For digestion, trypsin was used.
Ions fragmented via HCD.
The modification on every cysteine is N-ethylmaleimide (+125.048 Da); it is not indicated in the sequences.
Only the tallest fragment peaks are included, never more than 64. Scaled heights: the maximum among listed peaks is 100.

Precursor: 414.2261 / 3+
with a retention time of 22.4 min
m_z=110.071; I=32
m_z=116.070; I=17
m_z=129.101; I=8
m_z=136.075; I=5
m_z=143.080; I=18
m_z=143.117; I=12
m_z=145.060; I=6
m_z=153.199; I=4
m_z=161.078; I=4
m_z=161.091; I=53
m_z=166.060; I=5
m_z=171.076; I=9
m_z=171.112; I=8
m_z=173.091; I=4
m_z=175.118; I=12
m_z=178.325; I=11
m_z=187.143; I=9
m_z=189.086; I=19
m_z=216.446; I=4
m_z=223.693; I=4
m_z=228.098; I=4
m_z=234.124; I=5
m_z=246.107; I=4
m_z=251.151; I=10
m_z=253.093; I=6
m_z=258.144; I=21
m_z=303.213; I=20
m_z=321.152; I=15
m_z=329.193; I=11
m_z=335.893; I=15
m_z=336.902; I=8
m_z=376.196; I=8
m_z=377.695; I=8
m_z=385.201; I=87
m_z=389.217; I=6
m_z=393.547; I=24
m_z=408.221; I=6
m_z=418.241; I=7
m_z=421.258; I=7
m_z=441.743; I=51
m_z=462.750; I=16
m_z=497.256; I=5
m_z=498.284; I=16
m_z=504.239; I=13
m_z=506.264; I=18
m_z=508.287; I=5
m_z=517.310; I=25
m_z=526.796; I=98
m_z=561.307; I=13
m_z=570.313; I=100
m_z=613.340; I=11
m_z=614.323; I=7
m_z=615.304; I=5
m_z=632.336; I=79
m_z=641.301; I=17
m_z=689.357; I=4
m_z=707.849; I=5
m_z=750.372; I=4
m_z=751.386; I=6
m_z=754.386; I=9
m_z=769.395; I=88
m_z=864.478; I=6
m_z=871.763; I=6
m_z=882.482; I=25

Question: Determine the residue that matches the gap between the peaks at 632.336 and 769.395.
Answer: That is a gap of 137.059, so it matches histidine (H) (residue mass 137.059).

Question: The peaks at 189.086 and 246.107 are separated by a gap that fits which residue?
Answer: Difference 57.021, in line with glycine (G) (residue mass 57.021).

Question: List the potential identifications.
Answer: TSGIIHDVDRK
Assignment confidence: very strong

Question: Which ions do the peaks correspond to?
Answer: {"110.07": "immonium H", "129.10": "y1-18", "143.12": "internal GI-28", "145.06": "internal SG", "161.09": "a2", "171.08": "b2-18", "171.11": "internal GI", "189.09": "b2", "228.10": "b3-18", "246.11": "b3", "251.15": "internal IH", "253.09": "internal HD", "258.14": "internal SGI", "303.21": "y2", "376.20": "y6-18^2", "385.20": "y6^2", "408.22": "p-18^3", "418.24": "y3", "421.26": "internal GIIH", "441.74": "y7^2", "498.28": "y8^2", "517.31": "y4", "526.80": "y9^2", "561.31": "y10-18^2", "570.31": "y10^2", "614.32": "y5-18", "615.30": "y5-17", "632.34": "y5", "751.39": "y6-18", "769.40": "y6", "882.48": "y7"}